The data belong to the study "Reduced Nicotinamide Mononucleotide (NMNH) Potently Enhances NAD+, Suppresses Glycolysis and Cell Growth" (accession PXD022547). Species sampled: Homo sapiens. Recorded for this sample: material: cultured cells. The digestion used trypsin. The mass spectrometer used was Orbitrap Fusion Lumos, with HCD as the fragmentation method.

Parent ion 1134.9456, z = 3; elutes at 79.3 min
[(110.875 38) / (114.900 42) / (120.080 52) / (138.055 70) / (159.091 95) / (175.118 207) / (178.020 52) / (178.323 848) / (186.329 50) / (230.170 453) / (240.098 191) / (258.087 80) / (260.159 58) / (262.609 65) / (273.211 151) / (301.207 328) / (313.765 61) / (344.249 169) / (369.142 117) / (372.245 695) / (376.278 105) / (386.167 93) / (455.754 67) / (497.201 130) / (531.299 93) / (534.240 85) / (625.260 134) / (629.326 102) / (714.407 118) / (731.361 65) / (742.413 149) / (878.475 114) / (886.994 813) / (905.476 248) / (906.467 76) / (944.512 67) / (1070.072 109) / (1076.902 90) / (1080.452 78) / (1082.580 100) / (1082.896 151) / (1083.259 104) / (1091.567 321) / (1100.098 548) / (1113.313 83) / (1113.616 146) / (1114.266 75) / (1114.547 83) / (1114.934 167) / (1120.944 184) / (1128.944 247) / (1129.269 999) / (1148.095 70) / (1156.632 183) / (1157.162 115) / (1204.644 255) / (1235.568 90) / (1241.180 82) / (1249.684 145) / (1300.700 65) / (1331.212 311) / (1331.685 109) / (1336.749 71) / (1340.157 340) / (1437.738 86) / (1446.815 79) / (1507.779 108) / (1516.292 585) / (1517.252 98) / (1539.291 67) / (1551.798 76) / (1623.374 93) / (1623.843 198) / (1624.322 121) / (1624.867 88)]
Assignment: [TMT6plex]-AAPC[Carbamidomethyl]IYWLPLTDSQIVQK[TMT6plex]EAERAER
Reliability: confident
Modified residues: a TMT 6/10/11-plex tag on the N-terminus, carbamidomethylation on C4 and a TMT 6/10/11-plex tag on K18; Elemental formula: C146[13C]8H246N38[15N]2O44S; Monoisotopic mass: 3401.8171 Da; Precursor mass error: -0.6 ppm; Explained intensity: 58%; Bond coverage: 12 of 24; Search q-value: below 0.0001; Taxon: Homo sapiens; Measured neutral mass: 3401.815 Da; Residues the ladder does not order: P3-C4, P9-T11, S13-E19, A20-E21, R22-E24
Interpreted peaks: 159.091: immonium W, 175.118: y1, 230.170: intact tag, 273.211: a1, 301.207: b1, 344.249: a2, 372.245: b2, 531.299: y4, 534.240: internal PC[Carbamidomethyl]IY, 629.326: b4, 742.413: b5, 878.475: y13-NH3++, 886.994: y13++, 905.476: b6, 944.512: y14++, 1091.567: b7, 1100.098: y17++, 1128.944: parent-H2O+++, 1129.269: parent-NH3+++, 1156.632: y18++, 1204.644: b8, 1241.180: y19-NH3++, 1249.684: y19++, 1331.212: y20++, 1336.749: b19++, 1507.779: y23-NH3++, 1516.292: y23++, 1551.798: y24++